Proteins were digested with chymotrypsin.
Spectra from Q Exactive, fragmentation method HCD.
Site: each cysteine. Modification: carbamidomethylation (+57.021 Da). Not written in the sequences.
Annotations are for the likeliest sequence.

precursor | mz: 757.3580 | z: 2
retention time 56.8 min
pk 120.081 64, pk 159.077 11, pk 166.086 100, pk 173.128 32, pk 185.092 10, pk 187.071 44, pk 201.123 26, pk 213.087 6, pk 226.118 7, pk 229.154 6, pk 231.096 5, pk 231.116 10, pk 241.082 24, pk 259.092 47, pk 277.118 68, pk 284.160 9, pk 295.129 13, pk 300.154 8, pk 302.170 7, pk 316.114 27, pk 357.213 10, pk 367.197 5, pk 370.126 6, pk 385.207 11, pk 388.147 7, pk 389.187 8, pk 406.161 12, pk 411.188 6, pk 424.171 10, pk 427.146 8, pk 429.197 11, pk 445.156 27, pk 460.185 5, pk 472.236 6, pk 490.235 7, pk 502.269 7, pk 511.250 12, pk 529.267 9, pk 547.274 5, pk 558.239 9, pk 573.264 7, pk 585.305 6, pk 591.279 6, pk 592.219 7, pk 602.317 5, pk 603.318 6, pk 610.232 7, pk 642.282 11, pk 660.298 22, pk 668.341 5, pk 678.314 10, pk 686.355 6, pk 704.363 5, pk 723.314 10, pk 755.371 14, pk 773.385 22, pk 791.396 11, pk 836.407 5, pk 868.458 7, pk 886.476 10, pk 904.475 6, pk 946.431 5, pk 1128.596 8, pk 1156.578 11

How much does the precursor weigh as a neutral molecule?
The value is 1512.701 Da, the product of (m/z − 1.00728) and 2.

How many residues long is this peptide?
A total of 14 residues.

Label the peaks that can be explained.
| m/z | ion |
|---|---|
| 166.086 | y1 +F |
| 295.129 | y2 +E |
| 424.171 | y3 +E |
| 610.232 | y5 +GE |
| 723.314 | y6 +L |
| 836.407 | y7 +L |
| 201.123 | b2 +SL |
| 302.170 | b3 +T |
| 547.274 | b6 +TSG |
| 678.314 | b7 +M |
| 791.396 | b8 +L |
| 904.475 | b9 +L |
| 277.118 | y2-H2O |
| 406.161 | y3-H2O |
| 592.219 | y5-H2O |
| 284.160 | b3-H2O |
| 385.207 | b4-H2O |
| 472.236 | b5-H2O |
| 529.267 | b6-H2O |
| 660.298 | b7-H2O |
| 773.385 | b8-H2O |
| 886.476 | b9-H2O |
| 173.128 | a2 |
| 159.077 | int GE-CO |
| 187.071 | int GE |
| 231.096 | int EE-CO |
| 241.082 | int EE-H2O |
| 259.092 | int EE |
| 300.154 | int LGE |
| 316.114 | int GEE |
| 389.187 | int SGML |
| 429.197 | int LGEE |
| 445.156 | int GEEE |
| 120.081 | Imm-F |

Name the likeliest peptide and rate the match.
SLTTSGMLLGEEEF, almost certain